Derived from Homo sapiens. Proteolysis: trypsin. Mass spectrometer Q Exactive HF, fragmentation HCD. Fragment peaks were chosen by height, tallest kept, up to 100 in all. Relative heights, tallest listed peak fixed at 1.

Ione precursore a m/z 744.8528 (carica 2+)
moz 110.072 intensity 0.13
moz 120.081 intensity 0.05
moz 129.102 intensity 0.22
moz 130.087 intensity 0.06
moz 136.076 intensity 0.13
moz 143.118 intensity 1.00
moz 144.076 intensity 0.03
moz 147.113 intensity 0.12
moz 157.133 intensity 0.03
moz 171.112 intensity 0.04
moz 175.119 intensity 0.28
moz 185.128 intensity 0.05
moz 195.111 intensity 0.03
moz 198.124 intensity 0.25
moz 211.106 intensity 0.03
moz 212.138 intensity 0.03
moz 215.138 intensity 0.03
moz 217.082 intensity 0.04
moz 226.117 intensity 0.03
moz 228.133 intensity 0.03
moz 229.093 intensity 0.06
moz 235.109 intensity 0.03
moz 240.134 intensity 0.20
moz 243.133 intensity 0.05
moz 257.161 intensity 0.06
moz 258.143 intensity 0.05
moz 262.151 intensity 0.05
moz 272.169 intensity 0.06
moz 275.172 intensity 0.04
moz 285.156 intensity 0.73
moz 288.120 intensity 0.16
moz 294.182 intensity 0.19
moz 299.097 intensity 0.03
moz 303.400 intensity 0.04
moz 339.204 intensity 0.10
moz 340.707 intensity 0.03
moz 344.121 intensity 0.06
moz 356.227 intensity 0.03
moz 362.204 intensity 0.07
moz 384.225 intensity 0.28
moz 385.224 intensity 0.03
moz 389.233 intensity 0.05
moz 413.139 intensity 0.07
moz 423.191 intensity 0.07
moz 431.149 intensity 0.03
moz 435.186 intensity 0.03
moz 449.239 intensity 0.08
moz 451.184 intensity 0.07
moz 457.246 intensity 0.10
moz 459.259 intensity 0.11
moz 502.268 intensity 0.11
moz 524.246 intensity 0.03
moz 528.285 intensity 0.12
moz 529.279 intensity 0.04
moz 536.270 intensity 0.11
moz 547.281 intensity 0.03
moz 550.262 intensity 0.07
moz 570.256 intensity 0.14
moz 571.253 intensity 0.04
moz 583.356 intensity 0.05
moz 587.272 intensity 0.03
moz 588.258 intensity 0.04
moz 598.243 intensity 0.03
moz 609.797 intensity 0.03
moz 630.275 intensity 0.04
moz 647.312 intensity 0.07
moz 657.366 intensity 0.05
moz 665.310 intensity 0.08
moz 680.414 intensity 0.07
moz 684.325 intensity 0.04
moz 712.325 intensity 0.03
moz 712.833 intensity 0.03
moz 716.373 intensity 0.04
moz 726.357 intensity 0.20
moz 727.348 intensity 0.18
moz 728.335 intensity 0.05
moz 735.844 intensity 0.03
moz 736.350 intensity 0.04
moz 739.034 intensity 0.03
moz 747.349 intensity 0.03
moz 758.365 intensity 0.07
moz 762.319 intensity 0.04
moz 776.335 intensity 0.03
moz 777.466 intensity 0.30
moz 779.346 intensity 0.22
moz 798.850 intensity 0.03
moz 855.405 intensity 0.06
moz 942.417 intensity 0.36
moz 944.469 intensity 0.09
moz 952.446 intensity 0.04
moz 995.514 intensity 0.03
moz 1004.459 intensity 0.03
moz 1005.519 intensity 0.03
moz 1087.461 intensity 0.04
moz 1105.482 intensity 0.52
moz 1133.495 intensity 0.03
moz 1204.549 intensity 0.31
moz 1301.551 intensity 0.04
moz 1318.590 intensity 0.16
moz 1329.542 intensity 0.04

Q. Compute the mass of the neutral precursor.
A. Take the m/z, subtract 1.00728, multiply what remains by 2, and you get 1487.691 Da.

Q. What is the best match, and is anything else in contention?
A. [+57.0215]-INVYYNESSSQK 85%

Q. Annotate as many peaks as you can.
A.
- 143.118: a1
- 285.156: b2
- 1105.482: y9
- 942.417: y8
- 1204.549: y10
- 384.225: b3
- 129.102: y1-H2O
- 779.346: y7
- 1318.590: y11
- 136.076: Y immonium
- 147.113: y1
- 536.270: y5
- 449.239: y4
- 665.310: y6
- 362.204: y3
- 130.087: y1-NH3
- 257.161: a2
- 258.143: y2-NH3
- 275.172: y2
- 217.082: internal ES
- 762.319: y7-NH3
- 1087.461: y9-H2O
- 171.112: b1
- 529.279: b4-H2O
- 736.350: parent-H2O(2+) M+1
- 356.227: a3
- 735.844: parent-H2O(2+)